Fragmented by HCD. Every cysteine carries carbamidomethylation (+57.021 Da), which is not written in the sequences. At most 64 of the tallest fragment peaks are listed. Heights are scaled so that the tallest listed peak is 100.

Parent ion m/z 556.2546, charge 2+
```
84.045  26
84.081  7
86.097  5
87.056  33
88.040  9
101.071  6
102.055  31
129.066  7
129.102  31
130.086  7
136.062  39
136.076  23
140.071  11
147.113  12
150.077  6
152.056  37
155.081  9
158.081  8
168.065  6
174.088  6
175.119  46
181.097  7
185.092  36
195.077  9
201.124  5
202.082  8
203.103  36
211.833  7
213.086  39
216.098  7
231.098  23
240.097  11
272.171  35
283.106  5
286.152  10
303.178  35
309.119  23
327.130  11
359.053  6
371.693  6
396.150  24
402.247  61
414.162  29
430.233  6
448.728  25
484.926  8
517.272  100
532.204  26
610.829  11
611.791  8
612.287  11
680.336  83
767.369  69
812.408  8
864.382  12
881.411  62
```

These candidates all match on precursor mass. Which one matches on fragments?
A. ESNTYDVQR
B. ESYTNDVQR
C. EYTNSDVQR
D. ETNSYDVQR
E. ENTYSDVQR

ETNSYDVQR, listed as D.

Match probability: 99%
Interpreted peaks:
| m/z | ion |
|---|---|
| 84.045 | Imm-E-H2O |
| 87.056 | Imm-N |
| 88.040 | Imm-D |
| 101.071 | Imm-Q |
| 102.055 | a1 |
| 136.076 | Imm-Y |
| 174.088 | int(NS-CO) |
| 175.119 | y1 |
| 202.082 | int(NS) |
| 203.103 | a2 |
| 213.086 | b2-H2O |
| 216.098 | int(TN) |
| 231.098 | b2 |
| 286.152 | y2-NH3 |
| 303.178 | y2 |
| 327.130 | b3-H2O |
| 402.247 | y3 |
| 414.162 | b4-H2O |
| 517.272 | y4 |
| 680.336 | y5 |
| 767.369 | y6 |
| 864.382 | y7-NH3 |
| 881.411 | y7 |